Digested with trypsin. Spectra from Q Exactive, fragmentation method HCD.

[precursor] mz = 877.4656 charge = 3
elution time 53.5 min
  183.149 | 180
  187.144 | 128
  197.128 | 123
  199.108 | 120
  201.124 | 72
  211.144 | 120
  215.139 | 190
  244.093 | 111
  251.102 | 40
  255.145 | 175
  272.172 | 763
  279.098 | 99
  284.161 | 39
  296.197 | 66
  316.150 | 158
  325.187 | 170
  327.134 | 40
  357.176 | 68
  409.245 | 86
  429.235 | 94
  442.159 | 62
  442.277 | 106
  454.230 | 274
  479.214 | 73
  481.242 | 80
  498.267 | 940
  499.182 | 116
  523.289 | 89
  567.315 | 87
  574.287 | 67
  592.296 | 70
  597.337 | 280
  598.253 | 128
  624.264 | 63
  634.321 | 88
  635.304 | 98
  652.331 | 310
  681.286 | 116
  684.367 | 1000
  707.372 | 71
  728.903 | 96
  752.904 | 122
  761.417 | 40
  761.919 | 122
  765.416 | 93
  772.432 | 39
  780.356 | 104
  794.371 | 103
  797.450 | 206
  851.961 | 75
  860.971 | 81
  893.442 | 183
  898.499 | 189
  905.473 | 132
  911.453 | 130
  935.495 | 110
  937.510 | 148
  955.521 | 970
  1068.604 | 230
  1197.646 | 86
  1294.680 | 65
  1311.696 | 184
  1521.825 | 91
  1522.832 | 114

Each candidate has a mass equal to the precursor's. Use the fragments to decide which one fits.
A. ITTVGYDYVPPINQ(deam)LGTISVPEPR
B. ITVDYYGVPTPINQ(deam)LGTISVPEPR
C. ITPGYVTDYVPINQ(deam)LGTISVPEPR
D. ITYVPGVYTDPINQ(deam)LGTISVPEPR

Select B (ITVDYYGVPTPINQ(deam)LGTISVPEPR). Matched ions (b and y): 13 for A, 16 for B, 13 for C and 13 for D.

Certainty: 95%
Fragment annotation: 183.15 = int. PI-CO; 187.14 = a2; 197.13 = b2-H2O; 199.11 = int. PT; 201.12 = int. TV; 211.14 = int. PI; 215.14 = b2; 244.09 = int. NQ(deam); 251.10 = int. DY-CO; 255.15 = y2-NH3; 272.17 = y2; 279.10 = int. DY; 284.16 = int. SVP; 296.20 = b3-H2O; 316.15 = int. TVD; 325.19 = int. PIN; 327.13 = int. YY; 357.18 = int. INQ(deam); 409.25 = int. PTPI; 429.24 = b4; 442.16 = int. DYY; 454.23 = int. PINQ(deam); 479.21 = int. TVDY; 481.24 = y4-NH3; 498.27 = y4; 499.18 = int. DYYG; 523.29 = int. PTPIN; 567.32 = int. PINQ(deam)L; 574.29 = b5-H2O; 592.30 = b5; 597.34 = y5; 652.33 = int. PTPINQ(deam); 684.37 = y6; 752.90 = y14-NH3++; 761.42 = y14++; 794.37 = b7-H2O; 797.45 = y7; 851.96 = y16-NH3++; 893.44 = b8-H2O; 898.50 = y8; 911.45 = b8; 937.51 = y9-H2O; 955.52 = y9; 1068.60 = y10; 1197.65 = y11; 1311.70 = y12; 1521.83 = y14; 1522.83 = y14 M+1